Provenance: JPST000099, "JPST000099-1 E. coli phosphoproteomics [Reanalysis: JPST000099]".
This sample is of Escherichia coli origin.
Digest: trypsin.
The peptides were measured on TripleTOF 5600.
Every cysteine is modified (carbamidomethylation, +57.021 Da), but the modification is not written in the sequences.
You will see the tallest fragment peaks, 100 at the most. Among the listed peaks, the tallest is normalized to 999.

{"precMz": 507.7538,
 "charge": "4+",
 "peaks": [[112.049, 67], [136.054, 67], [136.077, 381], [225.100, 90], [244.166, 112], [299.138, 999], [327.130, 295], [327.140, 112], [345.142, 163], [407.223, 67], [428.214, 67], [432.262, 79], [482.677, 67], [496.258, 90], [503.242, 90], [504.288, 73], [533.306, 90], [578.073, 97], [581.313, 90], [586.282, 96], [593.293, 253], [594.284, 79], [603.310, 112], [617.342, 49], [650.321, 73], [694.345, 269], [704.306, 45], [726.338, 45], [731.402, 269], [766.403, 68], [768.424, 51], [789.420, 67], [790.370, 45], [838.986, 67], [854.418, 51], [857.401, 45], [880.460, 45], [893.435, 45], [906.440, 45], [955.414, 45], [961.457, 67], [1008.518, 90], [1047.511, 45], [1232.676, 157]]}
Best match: SHLKDPTTQYYTGEYPK
Confidence: probable
PTMs: none | Molecular formula: C92H134N22O30 | Calculated mass: 2026.9636 Da | Share of listed intensity explained: 33% | Backbone bonds with an ion: 9 of 16 | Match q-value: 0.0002 | From protein: Uncharacterized oxidoreductase YghA (yghA, P0AG85) | Location: 2-18 | Organism: Escherichia coli
Peaks accounted for:
mz,ion
136.077,Y immonium
225.100,b2+
244.166,y2+
407.223,y3+
428.214,int PTTQ
503.242,p-H2O++++
581.313,b5+
586.282,b10++
593.293,y5+
694.345,y6+
857.401,y7+
880.460,b8+
893.435,y15-H2O++
1008.518,b9+